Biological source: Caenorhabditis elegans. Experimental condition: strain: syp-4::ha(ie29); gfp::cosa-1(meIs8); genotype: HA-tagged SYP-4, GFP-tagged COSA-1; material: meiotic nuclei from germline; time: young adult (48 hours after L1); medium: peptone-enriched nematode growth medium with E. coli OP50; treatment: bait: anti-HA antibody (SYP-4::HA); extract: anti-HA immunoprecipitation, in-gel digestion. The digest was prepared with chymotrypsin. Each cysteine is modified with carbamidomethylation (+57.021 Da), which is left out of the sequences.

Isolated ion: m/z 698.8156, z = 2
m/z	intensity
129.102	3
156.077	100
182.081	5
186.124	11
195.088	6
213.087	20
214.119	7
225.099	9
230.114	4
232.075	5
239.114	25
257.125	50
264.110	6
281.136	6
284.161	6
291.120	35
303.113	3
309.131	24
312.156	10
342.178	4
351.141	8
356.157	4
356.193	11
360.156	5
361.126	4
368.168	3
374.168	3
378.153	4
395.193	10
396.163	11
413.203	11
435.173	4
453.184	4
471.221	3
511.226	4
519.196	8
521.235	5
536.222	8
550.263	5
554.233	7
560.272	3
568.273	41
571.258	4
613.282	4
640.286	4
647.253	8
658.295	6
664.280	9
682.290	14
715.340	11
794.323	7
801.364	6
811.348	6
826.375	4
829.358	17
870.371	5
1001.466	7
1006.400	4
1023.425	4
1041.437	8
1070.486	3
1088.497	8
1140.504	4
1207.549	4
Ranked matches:
1) GNHSGTQFPDVTH [99%]
Molecular formula: C59H85N19O21
Explained intensity: 79%
Bond coverage: 11 of 12
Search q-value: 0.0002
Protein: Malate dehydrogenase, cytoplasmic (mdh-1, Q9UAV5)
Position in protein: 186-198
Taxon: Caenorhabditis elegans
Termini: one end was not made by the enzyme
Residues the ladder does not order: G1-N2
Peak assignments: 156.077 -> y1 | 257.125 -> y2 | 356.193 -> y3 | 471.221 -> y4 | 568.273 -> y5 | 715.340 -> y6 | 1001.466 -> y9 | 1088.497 -> y10 | 613.282 -> y11(2+) | 309.131 -> b3 | 396.163 -> b4 | 453.184 -> b5 | 554.233 -> b6 | 682.290 -> b7 | 829.358 -> b8 | 1041.437 -> b10 | 1140.504 -> b11 | 239.114 -> y2-H2O | 550.263 -> y5-H2O | 826.375 -> y7-NH3 | 413.203 -> y7-H2O(2+) | 1070.486 -> y10-H2O | 1207.549 -> y11-H2O | 291.120 -> b3-H2O | 378.153 -> b4-H2O | 435.173 -> b5-H2O | 536.222 -> b6-H2O | 664.280 -> b7-H2O | 811.348 -> b8-H2O | 1023.425 -> b10-H2O | 281.136 -> a3 | 368.168 -> a4 | 801.364 -> a8 | 213.087 -> int PD | 225.099 -> int HS | 230.114 -> int TQ | 312.156 -> int PDV | 360.156 -> int FPD | 374.168 -> int SGTQ